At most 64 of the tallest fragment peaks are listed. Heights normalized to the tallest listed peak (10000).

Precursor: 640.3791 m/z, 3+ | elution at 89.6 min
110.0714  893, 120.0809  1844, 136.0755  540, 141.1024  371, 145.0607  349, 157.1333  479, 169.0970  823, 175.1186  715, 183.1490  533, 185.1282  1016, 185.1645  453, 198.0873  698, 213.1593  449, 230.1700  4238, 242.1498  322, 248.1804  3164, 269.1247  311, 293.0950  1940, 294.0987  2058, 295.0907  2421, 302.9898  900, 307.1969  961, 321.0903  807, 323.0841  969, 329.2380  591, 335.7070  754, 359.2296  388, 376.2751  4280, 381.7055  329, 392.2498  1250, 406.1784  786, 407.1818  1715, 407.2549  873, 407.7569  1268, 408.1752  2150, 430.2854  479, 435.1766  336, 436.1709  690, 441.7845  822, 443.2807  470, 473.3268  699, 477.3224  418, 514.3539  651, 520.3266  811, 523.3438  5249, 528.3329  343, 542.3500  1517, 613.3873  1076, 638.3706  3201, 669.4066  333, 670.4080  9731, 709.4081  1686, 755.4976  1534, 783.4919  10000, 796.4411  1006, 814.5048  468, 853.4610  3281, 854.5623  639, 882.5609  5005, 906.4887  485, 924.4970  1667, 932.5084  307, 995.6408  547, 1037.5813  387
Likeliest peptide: [TMT6plex]-VNVAGLVLAGSADFK[TMT6plex]
Estimated probability: 0.99
Alternative assignments: none
Mods: a TMT 6/10/11-plex tag on the N-terminus and a TMT 6/10/11-plex tag on K15; Molecular formula: C82[13C]8H149N19[15N]2O24; Bonds covered: 14 of 14
Labelled peaks:
110.0714  893 <n/a>, 120.0809  1844 <immonium F>, 136.0755  540 <n/a>, 141.1024  371 <n/a>, 145.0607  349 <internal GS>, 157.1333  479 <internal LA-CO>, 169.0970  823 <n/a>, 175.1186  715 <n/a>, 183.1490  533 <n/a>, 185.1282  1016 <internal LA>, 185.1645  453 <internal LV-CO>, 198.0873  698 <n/a>, 213.1593  449 <internal LV>, 230.1700  4238 <tag ion>, 242.1498  322 <internal AGL>, 248.1804  3164 <n/a>, 269.1247  311 <n/a>, 293.0950  1940 <n/a>, 294.0987  2058 <n/a>, 295.0907  2421 <n/a>, 302.9898  900 <n/a>, 307.1969  961 <n/a>, 321.0903  807 <n/a>, 323.0841  969 <n/a>, 329.2380  591 <b1>, 335.7070  754 <n/a>, 359.2296  388 <n/a>, 376.2751  4280 <y1>, 381.7055  329 <n/a>, 392.2498  1250 <n/a>, 406.1784  786 <n/a>, 407.1818  1715 <n/a>, 407.2549  873 <n/a>, 407.7569  1268 <n/a>, 408.1752  2150 <n/a>, 430.2854  479 <n/a>, 435.1766  336 <n/a>, 436.1709  690 <n/a>, 441.7845  822 <n/a>, 443.2807  470 <b2>, 473.3268  699 <n/a>, 477.3224  418 <n/a>, 514.3539  651 <a3>, 520.3266  811 <n/a>, 523.3438  5249 <y2>, 528.3329  343 <n/a>, 542.3500  1517 <b3>, 613.3873  1076 <b4>, 638.3706  3201 <y3>, 669.4066  333 <n/a>, 670.4080  9731 <b5>, 709.4081  1686 <y4>, 755.4976  1534 <a6>, 783.4919  10000 <b6>, 796.4411  1006 <y5>, 814.5048  468 <n/a>, 853.4610  3281 <y6>, 854.5623  639 <a7>, 882.5609  5005 <b7>, 906.4887  485 <y7-H2O>, 924.4970  1667 <y7>, 932.5084  307 <n/a>, 995.6408  547 <b8>, 1037.5813  387 <y8>

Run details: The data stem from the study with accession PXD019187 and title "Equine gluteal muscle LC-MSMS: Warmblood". The biological source of the sample is Equus caballus. Conditions of this sample: strain: Warmblood; material: gluteus medius muscle; mixed groups: myofibrillar myopathy and control horses in one TMT10 set; extract: RIPA buffer protein extract, tryptic peptides. The proteins had been digested by trypsin. The peptides were measured on Q Exactive HF.